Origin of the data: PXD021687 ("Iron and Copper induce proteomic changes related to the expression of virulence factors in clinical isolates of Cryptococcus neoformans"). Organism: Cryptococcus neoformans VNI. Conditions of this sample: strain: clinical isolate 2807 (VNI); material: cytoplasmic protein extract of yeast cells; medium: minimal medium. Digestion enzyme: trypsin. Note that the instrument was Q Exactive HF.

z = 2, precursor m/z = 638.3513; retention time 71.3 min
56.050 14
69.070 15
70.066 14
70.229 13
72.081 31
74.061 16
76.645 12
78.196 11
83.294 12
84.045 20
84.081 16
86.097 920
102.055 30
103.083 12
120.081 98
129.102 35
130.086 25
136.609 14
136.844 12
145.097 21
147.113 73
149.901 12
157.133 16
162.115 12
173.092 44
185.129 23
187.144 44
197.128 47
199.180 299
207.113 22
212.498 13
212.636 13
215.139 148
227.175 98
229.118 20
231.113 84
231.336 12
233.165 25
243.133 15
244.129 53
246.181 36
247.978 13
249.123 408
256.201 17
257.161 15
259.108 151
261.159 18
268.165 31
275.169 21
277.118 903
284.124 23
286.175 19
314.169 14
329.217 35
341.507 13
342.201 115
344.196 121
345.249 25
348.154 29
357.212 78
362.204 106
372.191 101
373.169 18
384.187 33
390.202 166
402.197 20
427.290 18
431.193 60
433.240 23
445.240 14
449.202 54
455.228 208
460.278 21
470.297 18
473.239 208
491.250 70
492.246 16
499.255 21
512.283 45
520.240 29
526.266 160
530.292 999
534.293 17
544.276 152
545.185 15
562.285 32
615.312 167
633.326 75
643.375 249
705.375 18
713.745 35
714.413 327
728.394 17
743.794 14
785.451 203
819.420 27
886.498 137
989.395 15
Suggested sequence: EFITAAIPASQK
Match confidence: 0.99
Runners-up: n/a
Modifications: none
Precursor mass error: +0.8 ppm
Explained intensity: 78%
Cleavages seen: 10 of 11
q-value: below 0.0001
Protein match: Argininosuccinate synthase (CNAG_00930, J9VRF4)
Residues: 337-348
Order not shown by the fragments: E1-F2
Annotation: immonium P (70.066), immonium T (74.061), immonium E-H2O (84.045), immonium K-NH3 (84.081), immonium L/I (86.097), a1 (102.055), immonium F (120.081), y1-H2O (129.102), y1-NH3 (130.086), int(TA-CO) (145.097), y1 (147.113), int(AI-CO) (157.133), int(TA) (173.092), int(AI) (185.129), int(IT-CO) (187.144), int(IT-H2O) (197.128), int(IT) (215.139), int(FI-CO) (233.165), int(TAA) (244.129), a2 (249.123), y2-H2O (257.161), b2-H2O (259.108), int(FI) (261.159), int(ITA-H2O) (268.165), y2 (275.169), b2 (277.118), int(ITA) (286.175), y3-H2O (344.196), int(ITAA) (357.212), y3 (362.204), b3-H2O (372.191), int(PASQ) (384.187), b3 (390.202), y4 (433.240), b4-H2O (473.239), b4 (491.250), y5-H2O (512.283), y5 (530.292), a5 (534.293), b5-H2O (544.276), b5 (562.285), b6-H2O (615.312), b6 (633.326), y6 (643.375), y7 (714.413), b7-H2O (728.394), y8 (785.451), y9 (886.498)
Likely also present: LIDLNSSADVVK/2 at m/z 637.35, with b2 (227.175), y2 (246.181), b3 (342.201), y3 (345.249), y4 (460.278), y7 (705.375), y8 (819.420)